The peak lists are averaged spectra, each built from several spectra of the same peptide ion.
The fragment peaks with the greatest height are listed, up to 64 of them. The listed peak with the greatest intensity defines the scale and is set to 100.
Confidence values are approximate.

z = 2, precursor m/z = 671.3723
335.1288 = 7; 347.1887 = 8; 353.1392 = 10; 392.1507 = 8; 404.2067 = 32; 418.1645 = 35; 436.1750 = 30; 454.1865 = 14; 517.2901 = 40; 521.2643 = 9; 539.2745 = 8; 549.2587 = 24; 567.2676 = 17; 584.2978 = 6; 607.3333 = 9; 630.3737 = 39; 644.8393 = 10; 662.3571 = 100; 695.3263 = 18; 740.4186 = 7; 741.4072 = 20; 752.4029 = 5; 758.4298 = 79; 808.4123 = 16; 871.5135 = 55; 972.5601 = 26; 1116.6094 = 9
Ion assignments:
  347.1887 y3 +AEK
  404.2067 y4 +G
  517.2901 y5 +L
  630.3737 y6 +I
  758.4298 y7 +Q
  871.5135 y8 +I
  972.5601 y9 +T
  1116.6094 y11 +GS
  607.3333 y12++ +P
  584.2978 b6
  740.4186 y7-H2O
  741.4072 y7-NH3
  353.1392 b4-NH3
  454.1865 b5-NH3
  567.2676 b6-NH3
  695.3263 b7-NH3
  808.4123 b8-NH3
  662.3571 precursor-H2O++
First choice: QPGSTIQILGAEK
Estimated probability: 0.99
Other candidates: nothing close
Modified residues: none
Monoisotopic mass: 1340.7300 Da
Share of listed intensity explained: 79%
Bond coverage: 9 of 12
Residues whose order the peaks leave open: G3-S4, A11-K13

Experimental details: This one is from Zea mays. Fragmentation | CID.